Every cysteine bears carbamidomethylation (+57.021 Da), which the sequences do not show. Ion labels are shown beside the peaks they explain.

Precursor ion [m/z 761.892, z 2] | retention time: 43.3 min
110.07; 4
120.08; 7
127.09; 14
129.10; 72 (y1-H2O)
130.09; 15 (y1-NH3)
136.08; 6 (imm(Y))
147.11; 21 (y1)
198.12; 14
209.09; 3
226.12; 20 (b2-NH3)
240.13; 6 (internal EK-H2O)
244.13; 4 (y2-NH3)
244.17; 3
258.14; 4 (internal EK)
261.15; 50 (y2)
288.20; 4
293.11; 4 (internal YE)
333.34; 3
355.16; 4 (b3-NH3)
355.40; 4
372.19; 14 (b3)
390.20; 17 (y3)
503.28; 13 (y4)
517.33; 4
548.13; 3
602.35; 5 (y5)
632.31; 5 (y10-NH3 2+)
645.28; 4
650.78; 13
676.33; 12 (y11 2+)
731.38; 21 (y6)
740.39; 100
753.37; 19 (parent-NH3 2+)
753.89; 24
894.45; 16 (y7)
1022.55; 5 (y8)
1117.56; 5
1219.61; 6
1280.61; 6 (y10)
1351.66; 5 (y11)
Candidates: {"[Carbamyl]-KAEEKYEVLENK": "99%"}
Modified residues: carbamylation on the N-terminus
Formula: C66H107N17O24
Calculated mass: 1521.7675 Da
Stretches of unproven order: none

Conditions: The sample was prepared from Homo sapiens. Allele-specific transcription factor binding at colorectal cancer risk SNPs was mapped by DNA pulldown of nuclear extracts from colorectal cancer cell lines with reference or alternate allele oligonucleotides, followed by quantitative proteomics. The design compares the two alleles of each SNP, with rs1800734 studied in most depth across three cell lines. Digestion: trypsin. The data were collected using HCD fragmentation.